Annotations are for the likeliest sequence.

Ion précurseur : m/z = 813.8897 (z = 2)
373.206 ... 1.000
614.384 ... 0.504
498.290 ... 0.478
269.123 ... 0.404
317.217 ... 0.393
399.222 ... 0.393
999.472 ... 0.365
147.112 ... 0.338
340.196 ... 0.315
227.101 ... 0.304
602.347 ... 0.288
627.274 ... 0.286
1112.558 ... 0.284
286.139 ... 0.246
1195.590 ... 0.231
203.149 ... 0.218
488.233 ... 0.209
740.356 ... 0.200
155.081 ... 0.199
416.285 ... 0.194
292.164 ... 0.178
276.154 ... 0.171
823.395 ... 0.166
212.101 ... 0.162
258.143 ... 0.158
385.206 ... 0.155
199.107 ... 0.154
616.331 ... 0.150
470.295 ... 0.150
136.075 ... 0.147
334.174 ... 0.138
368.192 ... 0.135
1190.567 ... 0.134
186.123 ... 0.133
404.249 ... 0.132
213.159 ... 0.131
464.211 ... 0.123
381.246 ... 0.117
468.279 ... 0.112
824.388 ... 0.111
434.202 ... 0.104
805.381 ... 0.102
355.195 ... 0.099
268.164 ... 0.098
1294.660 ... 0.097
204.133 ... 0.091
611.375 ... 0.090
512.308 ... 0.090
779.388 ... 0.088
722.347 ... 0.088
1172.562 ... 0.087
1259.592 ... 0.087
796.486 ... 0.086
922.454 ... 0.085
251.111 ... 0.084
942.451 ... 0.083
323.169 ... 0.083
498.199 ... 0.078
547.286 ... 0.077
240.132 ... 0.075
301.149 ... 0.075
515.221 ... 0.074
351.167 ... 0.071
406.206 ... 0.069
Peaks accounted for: 136.075: imm(Y); 147.112: y1; 155.081: b2; 251.111: b3-H2O; 258.143: y2-H2O; 269.123: b3; 276.154: y2; 334.174: int(LGY); 340.196: a4; 351.167: b4-NH3; 355.195: y3-H2O; 368.192: b4; 373.206: y3; 488.233: y4; 498.199: b5-NH3; 515.221: b5; 616.331: y5; 779.388: y6; 805.381: p-NH3++; 942.451: y7; 999.472: y8; 1112.558: y9; 1195.590: y10-CH4SO; 1259.592: y10; 1294.660: y11-CH4SO
What it could be:
  GPNVM(+15.99)LGYYKDPEK	almost certain
Modified residues: oxidation on M5; Molecular formula: C73H111N17O23S; Theoretical neutral mass: 1625.7759 Da; Backbone bonds with an ion: 12 of 13; From protein: AMP-dependent synthetase and ligase (Fjoh_4728, A5FAN8); Residues: 410-423; Protein's organism: Flavobacterium johnsoniae; Neutral mass: 1625.765 Da; Order not fixed by the main ion series: G1-P2

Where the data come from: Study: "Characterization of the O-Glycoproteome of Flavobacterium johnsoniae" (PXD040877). Sample from Flavobacterium johnsoniae UW101. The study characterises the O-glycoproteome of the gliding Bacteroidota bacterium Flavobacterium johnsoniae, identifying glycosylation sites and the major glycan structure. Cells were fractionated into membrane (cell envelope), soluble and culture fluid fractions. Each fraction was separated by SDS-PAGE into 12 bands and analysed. Experimental condition: strain: UW101; material: soluble fraction; extract: SDS-PAGE gel bands, trypsin digest. Protease for the digest: trypsin. Tandem mass spectra were obtained on Orbitrap Fusion Lumos.